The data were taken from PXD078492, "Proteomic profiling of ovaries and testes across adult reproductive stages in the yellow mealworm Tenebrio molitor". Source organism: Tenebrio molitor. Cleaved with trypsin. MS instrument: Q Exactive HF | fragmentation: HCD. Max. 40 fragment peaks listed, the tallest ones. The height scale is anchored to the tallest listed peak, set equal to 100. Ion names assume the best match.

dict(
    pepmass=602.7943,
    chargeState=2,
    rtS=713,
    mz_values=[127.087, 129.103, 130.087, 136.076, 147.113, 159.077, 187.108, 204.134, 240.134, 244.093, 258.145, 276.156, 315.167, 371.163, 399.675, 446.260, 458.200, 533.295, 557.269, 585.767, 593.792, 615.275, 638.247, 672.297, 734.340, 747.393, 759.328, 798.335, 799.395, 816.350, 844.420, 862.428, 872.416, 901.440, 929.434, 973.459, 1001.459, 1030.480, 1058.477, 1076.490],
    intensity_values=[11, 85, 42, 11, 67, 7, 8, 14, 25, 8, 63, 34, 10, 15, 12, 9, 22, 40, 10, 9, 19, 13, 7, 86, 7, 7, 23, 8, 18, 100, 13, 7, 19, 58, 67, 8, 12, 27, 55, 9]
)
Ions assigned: 147.113 (y_1 +K), 276.156 (y_2 +E), 446.260 (y_4 +GL), 533.295 (y_5 +S), 747.393 (y_7 +VD), 458.200 (b_3 +[+57.0215]-RED), 557.269 (b_4 +V), 672.297 (b_5 +D), 759.328 (b_6 +S), 816.350 (b_7 +G), 929.434 (b_8 +L), 1058.477 (b_9 +E), 129.103 (y_1-H2O), 130.087 (y_1-NH3), 258.145 (y_2-H2O), 371.163 (b_6-H2O²⁺), 798.335 (b_7-H2O), 399.675 (b_7-H2O²⁺), 901.440 (a_8), 1030.480 (a_9), 593.792 (p-H2O²⁺)
Possible sequences:
* [+57.0215]-REDVDSGLEK (toss-up, 60%)
* RE[+57.0215]DVDSGLEK (long shot, 10%)
Same sequence; the site is what is uncertain.